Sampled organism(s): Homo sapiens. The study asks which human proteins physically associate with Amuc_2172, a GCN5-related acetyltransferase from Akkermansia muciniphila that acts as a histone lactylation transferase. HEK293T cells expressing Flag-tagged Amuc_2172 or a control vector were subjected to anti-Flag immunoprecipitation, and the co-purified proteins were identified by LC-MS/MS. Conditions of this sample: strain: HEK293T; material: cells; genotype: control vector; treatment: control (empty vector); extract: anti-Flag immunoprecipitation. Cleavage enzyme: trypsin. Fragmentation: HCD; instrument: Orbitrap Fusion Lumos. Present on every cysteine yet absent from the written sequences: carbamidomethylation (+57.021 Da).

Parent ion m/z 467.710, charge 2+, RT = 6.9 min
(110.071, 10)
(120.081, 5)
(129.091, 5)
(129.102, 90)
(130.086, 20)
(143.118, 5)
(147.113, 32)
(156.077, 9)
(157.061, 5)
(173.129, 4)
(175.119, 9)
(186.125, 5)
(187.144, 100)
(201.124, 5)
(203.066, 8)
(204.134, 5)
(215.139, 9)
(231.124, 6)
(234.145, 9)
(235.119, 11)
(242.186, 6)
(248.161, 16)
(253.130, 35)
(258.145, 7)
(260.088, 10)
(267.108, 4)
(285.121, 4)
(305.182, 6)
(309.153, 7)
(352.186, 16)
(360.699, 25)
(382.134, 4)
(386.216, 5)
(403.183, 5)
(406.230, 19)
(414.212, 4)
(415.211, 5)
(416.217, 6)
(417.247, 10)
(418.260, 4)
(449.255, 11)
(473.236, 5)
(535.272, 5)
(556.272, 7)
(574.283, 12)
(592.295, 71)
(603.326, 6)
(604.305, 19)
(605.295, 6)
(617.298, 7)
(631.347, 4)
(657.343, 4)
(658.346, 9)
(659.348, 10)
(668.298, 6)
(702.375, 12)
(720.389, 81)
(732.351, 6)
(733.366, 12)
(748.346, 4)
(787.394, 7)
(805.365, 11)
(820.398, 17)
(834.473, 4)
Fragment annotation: y1 147.113; y3 305.182; y7 732.351; b2 203.066; y1-18 129.102; y1-17 130.086; y2-17 201.124; y4-17 403.183
Candidate: DSQSPDSAK
Certainty: 80%
Close rivals: SDGAPASDSK [10%]
Observed mass: 933.405 Da